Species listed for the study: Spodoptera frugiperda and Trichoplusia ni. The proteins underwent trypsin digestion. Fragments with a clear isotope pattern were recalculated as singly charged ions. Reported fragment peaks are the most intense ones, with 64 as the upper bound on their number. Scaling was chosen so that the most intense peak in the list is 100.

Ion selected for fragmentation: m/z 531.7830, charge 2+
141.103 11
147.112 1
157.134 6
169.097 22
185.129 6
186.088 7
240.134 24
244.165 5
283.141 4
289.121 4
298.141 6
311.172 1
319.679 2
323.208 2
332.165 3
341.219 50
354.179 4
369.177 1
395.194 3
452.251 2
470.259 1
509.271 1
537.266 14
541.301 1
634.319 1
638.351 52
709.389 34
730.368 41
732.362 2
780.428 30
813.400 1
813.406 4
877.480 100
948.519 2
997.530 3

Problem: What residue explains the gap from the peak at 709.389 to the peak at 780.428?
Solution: The difference is 71.039, which corresponds to alanine (A), residue mass 71.037.

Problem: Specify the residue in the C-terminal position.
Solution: That is lysine (K).

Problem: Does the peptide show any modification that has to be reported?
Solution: Yes, it has carbamylation on the N-terminus.

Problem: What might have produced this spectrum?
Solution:
1) [Carbamyl]-AAPAAPAEPPK, probability 90%

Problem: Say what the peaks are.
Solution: y9 at 877.480, y6 at 638.351, y3 at 341.219, y7 at 709.389, y8 at 780.428, int(APA) at 240.134, int(AP) at 169.097, int(PAAPAE) at 537.266, int(AP-CO) at 141.103, b2 at 186.088, int(PAE) at 298.141, y2 at 244.165, b4 at 354.179, b3 at 283.141, int(PAEP) at 395.194, y6++ at 319.679, y3-H2O at 323.208, y4-H2O at 452.251, y10 at 948.519, int(APAA) at 311.172, y4 at 470.259, int(APAE) at 369.177, y5 at 541.301, y1 at 147.112

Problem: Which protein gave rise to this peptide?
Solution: Large ribosomal subunit protein eL33 (LOC118262915, Q962S9, Spodoptera frugiperda), residues 27 to 37 (other genes whose proteins hold it: 1).

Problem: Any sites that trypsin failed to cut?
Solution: Missed cleavages: none.

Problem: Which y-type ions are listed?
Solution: y1, y2, y3, y4, y5, y6, y7, y8, y9 and y10.

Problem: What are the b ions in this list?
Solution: b2, b3 and b4.